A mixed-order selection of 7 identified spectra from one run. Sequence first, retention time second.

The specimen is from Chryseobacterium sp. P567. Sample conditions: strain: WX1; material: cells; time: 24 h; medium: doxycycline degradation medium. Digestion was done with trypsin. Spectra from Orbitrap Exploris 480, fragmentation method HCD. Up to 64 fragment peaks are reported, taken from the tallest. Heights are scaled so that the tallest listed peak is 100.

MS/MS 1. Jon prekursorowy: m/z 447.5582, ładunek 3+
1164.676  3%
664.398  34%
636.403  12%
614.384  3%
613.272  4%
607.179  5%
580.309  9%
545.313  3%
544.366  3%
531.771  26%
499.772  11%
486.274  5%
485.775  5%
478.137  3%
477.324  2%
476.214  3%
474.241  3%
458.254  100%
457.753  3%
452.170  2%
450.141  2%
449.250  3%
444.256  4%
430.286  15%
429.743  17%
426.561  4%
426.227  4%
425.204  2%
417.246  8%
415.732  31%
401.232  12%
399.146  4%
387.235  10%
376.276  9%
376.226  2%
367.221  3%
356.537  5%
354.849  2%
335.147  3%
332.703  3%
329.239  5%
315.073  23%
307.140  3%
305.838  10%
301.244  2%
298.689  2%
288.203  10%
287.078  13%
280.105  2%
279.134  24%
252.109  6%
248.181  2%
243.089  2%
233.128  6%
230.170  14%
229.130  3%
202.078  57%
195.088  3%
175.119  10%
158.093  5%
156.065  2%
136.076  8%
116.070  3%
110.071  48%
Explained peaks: b7^2 at 458.25, imm H at 110.07, b4 at 664.40, b8^2 at 531.77, y2 at 279.13, b6^2 at 429.74, b2 at 430.29, whole tag at 230.17, a4 at 636.40, b5^2 at 401.23, imm Y at 136.08, internal HGG at 252.11, b1 at 329.24, y6-CH4SO at 613.27, precursor-CH4SO^3 13C at 426.56, internal HGGM(ox) at 399.15, precursor-CH4SO^3 at 426.23, y5-CH4SO at 476.21, b4^2 at 332.70, b7-H2O^2 at 449.25, internal HG at 195.09, a1 at 301.24
Interpretation: (tmt)-VTPHHGGM(ox)PY, 99%
RT: 13.3 min

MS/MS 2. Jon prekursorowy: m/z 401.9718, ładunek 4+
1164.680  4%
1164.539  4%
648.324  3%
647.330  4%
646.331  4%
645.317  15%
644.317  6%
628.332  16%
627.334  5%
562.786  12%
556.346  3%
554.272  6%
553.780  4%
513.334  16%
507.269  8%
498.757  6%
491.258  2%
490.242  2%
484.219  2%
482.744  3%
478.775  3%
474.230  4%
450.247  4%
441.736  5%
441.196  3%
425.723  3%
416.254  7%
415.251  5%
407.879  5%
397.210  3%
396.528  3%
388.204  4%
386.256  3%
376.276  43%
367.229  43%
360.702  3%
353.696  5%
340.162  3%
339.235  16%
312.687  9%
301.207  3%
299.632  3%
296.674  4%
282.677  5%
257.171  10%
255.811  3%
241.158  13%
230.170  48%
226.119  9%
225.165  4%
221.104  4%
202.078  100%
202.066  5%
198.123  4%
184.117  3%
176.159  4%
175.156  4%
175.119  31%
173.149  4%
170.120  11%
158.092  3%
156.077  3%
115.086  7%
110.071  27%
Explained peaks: whole tag at 230.17, y1 at 376.28, b1 at 367.23, imm H at 110.07, a1 at 339.24, y2 at 513.33, y8-NH3^2 at 562.79, y2^2 at 257.17, y3-NH3^2 at 312.69, y7^2 at 507.27, y7-NH3^2 at 498.76, y6-NH3^2 at 441.74, b4^2 at 353.70, b5-H2O^2 at 388.20, b7-NH3^2 at 474.23, y6^2 at 450.25, b3^2 at 296.67, internal PQN at 340.16, b5^2 at 397.21, b6^2 at 425.72, b7^2 at 482.74, b1^2 at 184.12, internal PQNSG at 484.22
Interpretation: (tmt)-HPQNSGNQHK(tmt), 99%
RT: 7.0 min

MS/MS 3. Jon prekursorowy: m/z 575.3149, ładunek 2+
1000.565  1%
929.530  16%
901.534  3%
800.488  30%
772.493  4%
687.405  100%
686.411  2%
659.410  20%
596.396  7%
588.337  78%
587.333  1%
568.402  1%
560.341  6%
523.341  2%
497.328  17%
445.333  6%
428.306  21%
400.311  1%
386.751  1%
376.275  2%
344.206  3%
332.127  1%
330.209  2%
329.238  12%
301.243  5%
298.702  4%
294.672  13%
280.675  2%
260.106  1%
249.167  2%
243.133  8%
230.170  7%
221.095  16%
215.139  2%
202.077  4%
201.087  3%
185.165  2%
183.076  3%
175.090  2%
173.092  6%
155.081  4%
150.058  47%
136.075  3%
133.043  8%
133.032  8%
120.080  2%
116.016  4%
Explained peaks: b4 at 687.41, b3 at 588.34, y1 at 150.06, b5 at 800.49, b2 at 428.31, a4 at 659.41, y2 at 221.10, b6 at 929.53, b1 at 329.24, imm C(cam) at 133.04, internal IE at 243.13, whole tag at 230.17, internal EA-CO at 173.09, a3 at 560.34, a1 at 301.24, a5 at 772.49, internal EA-H2O at 183.08, a6 at 901.53, internal EA at 201.09, internal IE-CO at 215.14, b7 at 1000.57, y3-H2O at 332.13, internal VC(cam) at 260.11, a2 at 400.31
Interpretation: (tmt)-VVC(cam)VIEAM, 99%
RT: 41.3 min

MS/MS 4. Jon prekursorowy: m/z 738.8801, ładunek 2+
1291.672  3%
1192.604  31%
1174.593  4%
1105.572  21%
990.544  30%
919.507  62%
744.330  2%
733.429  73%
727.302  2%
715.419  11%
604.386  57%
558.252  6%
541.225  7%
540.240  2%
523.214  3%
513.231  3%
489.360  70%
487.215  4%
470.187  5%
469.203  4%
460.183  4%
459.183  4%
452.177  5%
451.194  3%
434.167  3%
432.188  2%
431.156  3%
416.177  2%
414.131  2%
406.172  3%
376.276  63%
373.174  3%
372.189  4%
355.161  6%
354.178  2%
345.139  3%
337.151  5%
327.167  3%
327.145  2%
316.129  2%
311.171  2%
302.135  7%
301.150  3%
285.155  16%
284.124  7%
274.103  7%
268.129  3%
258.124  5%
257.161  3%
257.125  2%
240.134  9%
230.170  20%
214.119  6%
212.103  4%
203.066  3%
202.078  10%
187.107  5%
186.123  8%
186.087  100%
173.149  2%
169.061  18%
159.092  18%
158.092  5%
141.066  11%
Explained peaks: b2 at 186.09, y4 at 733.43, y2 at 489.36, y1 at 376.28, y5 at 919.51, y3 at 604.39, y8 at 1192.60, y6 at 990.54, y7 at 1105.57, whole tag at 230.17, imm W at 159.09, b2-NH3 at 169.06, b3 at 285.16, y4-H2O at 715.42, internal NV-CO at 186.12, internal SDA at 274.10, internal VSD at 302.14, b6-NH3 at 541.23, internal VSD-H2O at 284.12, b4-NH3 at 355.16, b6 at 558.25, internal NV at 214.12, internal VS at 187.11, internal AW at 258.12, b5-NH3 at 470.19, a2 at 158.09, b5 at 487.22, internal SDAW at 460.18, b5-H2O at 469.20, y8-H2O at 1174.59, b4 at 372.19, internal WED at 431.16, y9 at 1291.67, internal VSDA at 373.17, a3 at 257.16, internal SD at 203.07, internal NVS at 301.15, b3-NH3 at 268.13, b7 at 744.33, internal WE at 316.13, b6-H2O at 540.24, b4-H2O at 354.18, b7-NH3 at 727.30, internal NVSD at 416.18
Interpretation: ANVSDAWEDIK(tmt), 99%
RT: 31.0 min

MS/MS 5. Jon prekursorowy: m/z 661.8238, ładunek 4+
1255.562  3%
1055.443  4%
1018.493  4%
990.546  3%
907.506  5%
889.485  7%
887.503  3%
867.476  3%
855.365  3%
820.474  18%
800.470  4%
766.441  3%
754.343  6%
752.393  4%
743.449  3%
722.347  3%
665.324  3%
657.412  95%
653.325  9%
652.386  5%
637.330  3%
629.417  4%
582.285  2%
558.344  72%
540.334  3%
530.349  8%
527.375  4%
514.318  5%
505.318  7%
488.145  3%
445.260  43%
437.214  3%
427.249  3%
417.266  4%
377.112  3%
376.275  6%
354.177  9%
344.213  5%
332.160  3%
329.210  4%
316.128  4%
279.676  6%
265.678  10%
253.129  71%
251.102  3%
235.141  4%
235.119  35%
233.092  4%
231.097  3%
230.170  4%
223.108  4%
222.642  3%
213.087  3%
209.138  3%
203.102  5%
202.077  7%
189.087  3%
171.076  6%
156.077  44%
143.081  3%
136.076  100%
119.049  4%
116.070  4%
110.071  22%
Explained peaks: imm Y at 136.08, b4 at 657.41, b3 at 558.34, y2 at 253.13, y1 at 156.08, b2 at 445.26, y2-H2O at 235.12, imm H at 110.07, b5 at 820.47, y6 at 653.33, y3 at 354.18, a3 at 530.35, internal ST-H2O at 171.08, y14^2 at 754.34, internal TE-CO at 203.10, b1 at 344.21, b6 at 907.51, a4 at 629.42, a2 at 417.27, internal YS-H2O at 233.09, y7 at 752.39, whole tag at 230.17, y9 at 1018.49, internal YS-CO at 223.11, y14-CH4SO^2 at 722.35, internal GGM(ox)D at 377.11, b7-H2O at 990.55, internal TE at 231.10, b3-H2O at 540.33, b2-H2O at 427.25, internal EHVA at 437.21, internal YS at 251.10, internal TE-H2O at 213.09, internal ST at 189.09, y5 at 582.29
Interpretation: (tmt)-NTIVYSTEGGM(ox)DIEHVAEVTPH, 99%
RT: 31.2 min

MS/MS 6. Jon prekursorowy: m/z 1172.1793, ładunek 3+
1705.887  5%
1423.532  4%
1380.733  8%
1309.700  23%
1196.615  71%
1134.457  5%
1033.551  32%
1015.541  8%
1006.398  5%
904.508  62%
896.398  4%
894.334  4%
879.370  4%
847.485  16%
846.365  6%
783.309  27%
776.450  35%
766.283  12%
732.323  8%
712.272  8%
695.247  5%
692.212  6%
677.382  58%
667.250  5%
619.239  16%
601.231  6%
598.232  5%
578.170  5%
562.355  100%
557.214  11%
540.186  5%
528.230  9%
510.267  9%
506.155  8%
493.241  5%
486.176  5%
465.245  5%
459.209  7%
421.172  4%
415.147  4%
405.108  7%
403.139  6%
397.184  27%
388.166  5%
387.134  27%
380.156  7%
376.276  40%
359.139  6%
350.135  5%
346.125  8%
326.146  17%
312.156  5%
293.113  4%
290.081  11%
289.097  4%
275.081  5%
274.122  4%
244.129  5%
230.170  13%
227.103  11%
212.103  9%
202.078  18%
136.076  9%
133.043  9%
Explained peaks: y2 at 562.36, y8 at 1196.62, y6 at 904.51, y3 at 677.38, y1 at 376.28, y4 at 776.45, y7 at 1033.55, internal PNNA at 397.18, internal C(cam)EP at 387.13, y9 at 1309.70, internal PNN at 326.15, b5 at 619.24, y5 at 847.49, whole tag at 230.17, internal EC(cam) at 290.08, internal EP at 227.10, internal PNNAI at 510.27, internal PN at 212.10, imm Y at 136.08, imm C(cam) at 133.04, y7-H2O at 1015.54, internal TDEC(cam) at 506.16, internal PEC(cam)PNN at 712.27, b6 at 732.32, y10 at 1380.73, internal TDE at 346.13, internal DEC(cam) at 405.11, b4 at 459.21, internal NC(cam)GA at 403.14, b7 at 846.37, b5-H2O at 601.23, b8 at 1006.40, b3-H2O at 312.16, y13 at 1705.89, b10 at 1134.46, internal NC(cam) at 275.08, internal YEG at 350.14, internal C(cam)PNN at 486.18, internal PEC(cam)PN at 598.23, internal C(cam)IN at 388.17, internal YE at 293.11, internal C(cam)GA at 289.10, b12 at 1423.53, internal YEGA at 421.17, internal C(cam)I at 274.12
Interpretation: ITDEC(cam)INC(cam)GAC(cam)EPEC(cam)PNNAIYEGAVDWK(tmt), 99%
RT: 34.8 min

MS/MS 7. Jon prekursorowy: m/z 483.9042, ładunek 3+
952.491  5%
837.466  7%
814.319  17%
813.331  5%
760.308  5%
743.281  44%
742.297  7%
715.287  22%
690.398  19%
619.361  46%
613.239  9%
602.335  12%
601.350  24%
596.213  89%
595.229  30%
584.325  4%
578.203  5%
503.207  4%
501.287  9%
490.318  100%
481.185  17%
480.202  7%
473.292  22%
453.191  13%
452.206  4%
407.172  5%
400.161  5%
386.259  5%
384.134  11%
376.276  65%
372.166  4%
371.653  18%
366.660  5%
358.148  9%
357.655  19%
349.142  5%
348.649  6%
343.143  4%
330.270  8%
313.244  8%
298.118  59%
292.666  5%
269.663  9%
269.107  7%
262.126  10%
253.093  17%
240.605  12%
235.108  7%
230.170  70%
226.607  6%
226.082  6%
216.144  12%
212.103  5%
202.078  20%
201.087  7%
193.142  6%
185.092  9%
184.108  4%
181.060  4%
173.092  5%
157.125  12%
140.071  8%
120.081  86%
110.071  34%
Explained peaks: y2 at 490.32, b5-NH3 at 596.21, imm F at 120.08, whole tag at 230.17, y1 at 376.28, b5-H2O^2 at 298.12, y3 at 619.36, b6-NH3 at 743.28, imm H at 110.07, b5-H2O at 595.23, y3-H2O at 601.35, y2-NH3 at 473.29, y4 at 690.40, b6-H2O^2 at 371.65, internal HD at 253.09, b4-NH3 at 481.19, b7-NH3 at 814.32, y3-NH3 at 602.34, b4-H2O^2 at 240.61, internal MHD at 384.13, b5 at 613.24, internal MH at 269.11, internal AE at 201.09, b6-H2O at 742.30, y5 at 837.47, b4-H2O at 480.20, y6 at 952.49, b2-H2O at 212.10, b6 at 760.31, internal AE-CO at 173.09, b7-H2O^2 at 407.17, b7-H2O at 813.33, internal HDF at 400.16, b3-H2O at 343.14
Interpretation: QTMHDFAENK(tmt), 99%
RT: 16.0 min